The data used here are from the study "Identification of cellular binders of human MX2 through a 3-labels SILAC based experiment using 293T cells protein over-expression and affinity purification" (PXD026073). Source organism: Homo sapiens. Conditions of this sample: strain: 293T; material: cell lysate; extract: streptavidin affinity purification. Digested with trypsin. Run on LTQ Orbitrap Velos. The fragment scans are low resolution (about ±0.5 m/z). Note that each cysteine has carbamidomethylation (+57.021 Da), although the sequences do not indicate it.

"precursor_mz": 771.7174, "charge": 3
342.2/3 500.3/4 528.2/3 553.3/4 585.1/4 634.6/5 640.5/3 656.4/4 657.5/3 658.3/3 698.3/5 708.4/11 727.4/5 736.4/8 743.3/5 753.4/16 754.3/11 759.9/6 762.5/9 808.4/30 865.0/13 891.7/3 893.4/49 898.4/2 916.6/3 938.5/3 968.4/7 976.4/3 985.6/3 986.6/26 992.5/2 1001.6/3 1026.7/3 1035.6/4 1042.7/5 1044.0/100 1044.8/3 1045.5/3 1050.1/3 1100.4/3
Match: LIDWGLAEFYHPGQEYNVR[+6.0201], 0.99
Molecular formula: C102[13C]6H151N27O30
Monoisotopic mass: 2312.1321 Da
Precursor error: -0.8 ppm
Share of listed intensity explained: 68%
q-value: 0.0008
Observed mass: 2312.130 Da
Order not fixed by the main ion series: A7-E8, P12-R19
Peak identities: b3 342.2, b4 528.2, y9^2 553.3, b6 698.3, y11^2 708.4, y13^2 808.4, y14^2 865.0, y15^2 893.4, b8 898.4, y8 968.4, y16^2 986.6, y17^2 1044.0, b9 1045.5, y18^2 1100.4